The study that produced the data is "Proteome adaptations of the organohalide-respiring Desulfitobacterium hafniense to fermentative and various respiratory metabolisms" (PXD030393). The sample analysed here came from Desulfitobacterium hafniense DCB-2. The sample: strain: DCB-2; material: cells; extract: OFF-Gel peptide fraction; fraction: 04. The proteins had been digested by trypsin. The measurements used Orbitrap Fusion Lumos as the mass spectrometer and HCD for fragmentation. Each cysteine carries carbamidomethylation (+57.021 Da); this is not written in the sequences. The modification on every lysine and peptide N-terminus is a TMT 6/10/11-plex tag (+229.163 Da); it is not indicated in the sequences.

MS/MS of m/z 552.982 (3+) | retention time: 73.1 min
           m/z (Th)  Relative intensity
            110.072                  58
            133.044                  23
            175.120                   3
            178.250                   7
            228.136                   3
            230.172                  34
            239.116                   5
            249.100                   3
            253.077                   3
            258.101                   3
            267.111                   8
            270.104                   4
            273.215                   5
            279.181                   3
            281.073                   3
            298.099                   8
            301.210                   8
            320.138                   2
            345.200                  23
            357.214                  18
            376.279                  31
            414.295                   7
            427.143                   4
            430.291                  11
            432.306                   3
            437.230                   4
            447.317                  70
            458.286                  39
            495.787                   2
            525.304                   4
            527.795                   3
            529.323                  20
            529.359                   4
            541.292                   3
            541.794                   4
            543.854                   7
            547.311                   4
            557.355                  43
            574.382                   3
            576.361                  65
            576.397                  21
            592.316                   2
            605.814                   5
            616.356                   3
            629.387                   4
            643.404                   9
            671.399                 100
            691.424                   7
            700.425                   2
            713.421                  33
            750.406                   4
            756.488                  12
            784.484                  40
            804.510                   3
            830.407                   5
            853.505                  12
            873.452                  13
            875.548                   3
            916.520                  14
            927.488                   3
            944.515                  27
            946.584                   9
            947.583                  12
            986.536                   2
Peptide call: DIVNLCHEAK
Certainty: firm
Chemical formula: C66[13C]8H123N17[15N]2O21S; Monoisotopic mass: 1655.9071 Da; Cleavages seen: 9 of 9; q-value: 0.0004; Organism: Desulfitobacterium hafniense; Stretches of unproven order: none
Assignments:
immonium H: 110.072
immonium C(cam): 133.044
int. NL: 228.136
tag ion: 230.172
int. HE-CO: 239.116
int. HE-H2O: 249.100
int. HE: 267.111
int. CH-CO: 270.104
int. CH: 298.099
b1: 345.200
y4++: 357.214
y1: 376.279
int. CHE: 427.143
a2: 430.291
y5++: 437.230
y2: 447.317
b2: 458.286
a3: 529.359
b7++: 541.292
y7-H2O++: 541.794
prec-NH3+++: 547.311
b3: 557.355
y3: 576.361
b8++: 605.814
a4: 643.404
b4: 671.399
y4: 713.421
a5: 756.488
b5: 784.484
y5: 873.452
a6: 916.520
b6-NH3: 927.488
b6: 944.515
y6: 986.536